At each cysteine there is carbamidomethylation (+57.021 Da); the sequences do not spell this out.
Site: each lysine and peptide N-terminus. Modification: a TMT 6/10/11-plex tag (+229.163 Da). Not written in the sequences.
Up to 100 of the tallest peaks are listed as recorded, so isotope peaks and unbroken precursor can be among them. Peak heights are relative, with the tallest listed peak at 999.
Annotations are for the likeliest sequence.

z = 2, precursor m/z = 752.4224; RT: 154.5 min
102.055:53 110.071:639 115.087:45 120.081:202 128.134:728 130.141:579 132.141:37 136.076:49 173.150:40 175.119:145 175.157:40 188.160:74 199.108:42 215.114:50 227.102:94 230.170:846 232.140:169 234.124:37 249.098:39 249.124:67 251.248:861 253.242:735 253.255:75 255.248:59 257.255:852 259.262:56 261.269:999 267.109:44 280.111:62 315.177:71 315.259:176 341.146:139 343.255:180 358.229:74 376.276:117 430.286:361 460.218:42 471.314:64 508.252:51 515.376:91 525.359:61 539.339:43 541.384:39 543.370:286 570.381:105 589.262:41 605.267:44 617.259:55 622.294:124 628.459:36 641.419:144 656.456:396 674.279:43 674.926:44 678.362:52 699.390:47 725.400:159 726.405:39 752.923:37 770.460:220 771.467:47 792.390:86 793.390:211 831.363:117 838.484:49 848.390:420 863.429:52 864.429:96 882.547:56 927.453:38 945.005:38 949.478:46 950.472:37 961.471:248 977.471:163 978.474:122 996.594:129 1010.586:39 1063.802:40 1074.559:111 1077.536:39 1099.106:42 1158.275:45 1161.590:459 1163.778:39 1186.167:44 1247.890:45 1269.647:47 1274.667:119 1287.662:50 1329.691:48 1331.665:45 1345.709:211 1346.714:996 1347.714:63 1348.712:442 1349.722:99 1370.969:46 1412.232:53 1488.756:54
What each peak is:
y1 +R 175.12
y2 +G 232.14
y4 +FE 508.25
y5 +N 622.29
y7 +PE 848.39
y8 +L 961.47
y9 +I 1074.56
y10 +S 1161.59
b1 +L 343.26
b2 +S 430.29
b3 +I 543.37
b4 +L 656.46
b6 +PE 882.55
b7 +N 996.59
y2-NH3 215.11
y5-NH3 605.27
y7-NH3 831.36
b3-H2O 525.36
a1 315.26
a3 515.38
a4 628.46
internal-PEN 341.15
internal-PENFE 617.26
internal-PENFEG 674.28
immonium E 102.06
immonium F 120.08
intact tag 230.17
reporter ion 128.13
reporter ion 130.14
Leading candidate: LSILPENFEGR
How sure: 0.99
Mods: only the fixed ones | Monoisotopic mass: 1502.8296 Da | Cleavages seen: 8 of 10 | Protein: Vacuolar protein sorting-associated protein 28 homolog (MGAL_10B022490, A0A8B6CDX0) | Protein positions: 163-173 | Observed mass: 1502.830 Da | Stretches of unproven order: P5-E6, F8-E9

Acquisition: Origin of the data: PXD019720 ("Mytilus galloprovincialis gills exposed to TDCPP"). Sample from Mytilus galloprovincialis. The sample: run type: fraction series; material: gills; mixed conditions: control, solvent control (acetone) and TDCPP 10 µg/L at 7 and 28 days; extract: high pH reversed-phase peptide fraction; fraction: fraction 5. The digest was prepared with trypsin. The peptides were measured on LTQ Orbitrap Elite.